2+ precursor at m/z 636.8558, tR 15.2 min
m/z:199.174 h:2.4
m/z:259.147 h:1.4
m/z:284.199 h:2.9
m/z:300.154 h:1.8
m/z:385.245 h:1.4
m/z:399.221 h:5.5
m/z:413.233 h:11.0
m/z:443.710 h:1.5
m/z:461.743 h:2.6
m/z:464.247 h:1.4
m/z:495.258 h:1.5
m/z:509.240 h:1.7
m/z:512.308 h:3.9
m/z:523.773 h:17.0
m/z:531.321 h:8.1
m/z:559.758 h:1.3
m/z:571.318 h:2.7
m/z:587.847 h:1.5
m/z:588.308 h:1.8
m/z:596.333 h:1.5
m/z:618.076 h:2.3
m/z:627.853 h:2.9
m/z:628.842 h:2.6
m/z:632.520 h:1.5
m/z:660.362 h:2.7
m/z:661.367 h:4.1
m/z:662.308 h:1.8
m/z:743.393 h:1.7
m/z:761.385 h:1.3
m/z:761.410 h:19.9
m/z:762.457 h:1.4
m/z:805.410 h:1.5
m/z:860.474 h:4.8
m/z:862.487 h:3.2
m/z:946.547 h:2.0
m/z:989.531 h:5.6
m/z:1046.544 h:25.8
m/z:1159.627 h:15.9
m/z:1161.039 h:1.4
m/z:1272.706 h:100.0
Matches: {"IIGEVTEEKVR": "99%"}
PTMs: none
Molecular formula: C55H97N15O19
Mass error: -9.0 ppm
Intensity explained: 85%
Bonds covered: 7 of 10
Observed mass: 1271.697 Da
Ions assigned: 284.199 b(3) | 300.154 internal IGE | 399.221 internal IGEV | 413.233 b(4) | 495.258 y(8) 2+ | 512.308 b(5) | 523.773 y(9) 2+ | 531.321 y(4) | 571.318 y(10)-H2O 2+ | 627.853 precursor-H2O 2+ | 660.362 y(5) | 743.393 y(6)-H2O | 761.410 y(6) | 860.474 y(7) | 989.531 y(8) | 1046.544 y(9) | 1159.627 y(10) | 1272.706 precursor

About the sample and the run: Digest: trypsin.